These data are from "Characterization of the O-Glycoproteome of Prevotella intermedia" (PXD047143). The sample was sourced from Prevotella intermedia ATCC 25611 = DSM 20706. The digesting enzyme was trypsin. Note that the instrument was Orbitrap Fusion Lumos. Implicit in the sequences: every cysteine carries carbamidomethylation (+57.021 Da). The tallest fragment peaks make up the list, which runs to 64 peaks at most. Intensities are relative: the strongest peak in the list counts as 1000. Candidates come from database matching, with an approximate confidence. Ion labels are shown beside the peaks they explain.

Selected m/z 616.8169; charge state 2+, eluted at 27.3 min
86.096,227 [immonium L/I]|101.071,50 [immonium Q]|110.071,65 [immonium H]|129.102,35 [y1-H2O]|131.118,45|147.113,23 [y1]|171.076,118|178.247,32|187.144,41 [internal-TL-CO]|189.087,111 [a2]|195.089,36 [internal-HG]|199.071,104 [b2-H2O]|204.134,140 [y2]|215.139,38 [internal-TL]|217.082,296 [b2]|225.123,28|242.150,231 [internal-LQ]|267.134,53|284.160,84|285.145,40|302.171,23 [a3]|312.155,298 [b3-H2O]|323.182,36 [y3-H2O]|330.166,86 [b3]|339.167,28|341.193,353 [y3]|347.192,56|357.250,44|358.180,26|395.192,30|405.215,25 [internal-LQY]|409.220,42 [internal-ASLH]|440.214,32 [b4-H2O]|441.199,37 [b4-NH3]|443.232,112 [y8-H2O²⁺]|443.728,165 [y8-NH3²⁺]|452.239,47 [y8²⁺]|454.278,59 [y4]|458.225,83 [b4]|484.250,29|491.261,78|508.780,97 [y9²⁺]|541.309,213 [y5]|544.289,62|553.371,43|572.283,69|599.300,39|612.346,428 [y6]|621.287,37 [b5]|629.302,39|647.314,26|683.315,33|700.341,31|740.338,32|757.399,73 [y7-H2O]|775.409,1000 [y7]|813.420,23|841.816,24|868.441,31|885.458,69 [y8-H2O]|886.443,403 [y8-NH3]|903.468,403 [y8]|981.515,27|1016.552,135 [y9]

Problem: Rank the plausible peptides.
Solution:
1. N(deam)TLQYASLHGK	98%

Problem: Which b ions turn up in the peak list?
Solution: b2, b3, b4 and b5.

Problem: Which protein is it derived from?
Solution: 5'-Nucleotidase C-terminal domain-containing protein (CTM59_11910, A0A2M8TIY4), residues 176 to 186 (other genes whose proteins hold it: 13).

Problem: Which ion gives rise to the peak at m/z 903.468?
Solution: m/z 903.468 is due to y8, that is, the last 8 residues (QYASLHGK), charge 1+.

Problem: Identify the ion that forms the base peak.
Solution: m/z 775.409 is labelled y7, which refers to the last 7 residues (YASLHGK), charge 1+.